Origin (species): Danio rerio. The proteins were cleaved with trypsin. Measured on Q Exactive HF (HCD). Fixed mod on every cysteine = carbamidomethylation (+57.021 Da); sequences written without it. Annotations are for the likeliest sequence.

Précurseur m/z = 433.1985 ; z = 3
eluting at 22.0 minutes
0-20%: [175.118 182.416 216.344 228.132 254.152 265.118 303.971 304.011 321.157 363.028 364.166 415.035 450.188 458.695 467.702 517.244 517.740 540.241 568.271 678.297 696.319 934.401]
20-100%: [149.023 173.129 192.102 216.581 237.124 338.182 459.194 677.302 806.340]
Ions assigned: 175.118 y1 +R | 338.182 y2 +Y | 540.241 y4 +SD | 677.302 y5 +H | 806.340 y6 +E | 934.401 y7 +Q | 467.702 y7^2 | 517.244 y8^2 +V | 265.118 b2 +YT | 321.157 y2-NH3 | 458.695 y7-H2O^2 | 459.194 y7-NH3^2 | 237.124 a2 | 228.132 internal-VQ
Call: YTVQEHSDYR (prob. 99%)
Calculated monoisotopic mass: 1296.5735 Da
Precursor mass error: +0.1 ppm
Cleavages seen: 7 of 9
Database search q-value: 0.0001
Observed mass: 1296.574 Da